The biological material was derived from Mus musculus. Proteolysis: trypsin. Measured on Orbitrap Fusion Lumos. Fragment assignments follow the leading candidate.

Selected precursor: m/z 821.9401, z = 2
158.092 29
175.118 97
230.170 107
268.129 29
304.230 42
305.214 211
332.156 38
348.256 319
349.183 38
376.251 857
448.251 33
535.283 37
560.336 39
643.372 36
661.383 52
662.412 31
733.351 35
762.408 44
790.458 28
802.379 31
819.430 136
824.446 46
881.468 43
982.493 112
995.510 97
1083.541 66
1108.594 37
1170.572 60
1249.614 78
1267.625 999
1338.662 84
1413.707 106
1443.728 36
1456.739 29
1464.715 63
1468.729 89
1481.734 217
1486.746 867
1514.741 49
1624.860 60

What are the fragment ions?
175.12 is y1 +R | 349.18 is y3 +SS | 448.25 is y4 +V | 535.28 is y5 +S | 762.41 is y8 +GGL | 819.43 is y9 +G | 982.49 is y10 +Y | 1083.54 is y11 +T | 1170.57 is y12 +S | 1267.63 is y13 +P | 376.25 is b1 +[+304.2071]-A | 560.34 is b3 +PS | 661.38 is b4 +T | 824.45 is b5 +Y | 881.47 is b6 +G | 995.51 is b8 +GG | 1108.59 is b9 +L | 158.09 is y1-NH3 | 332.16 is y3-NH3 | 1249.61 is y13-H2O | 643.37 is b4-H2O | 348.26 is a1 | 305.21 is tag ion

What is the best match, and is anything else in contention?
[+304.2071]-APSTYGGGLSVSSR
Confidence: confident, 99%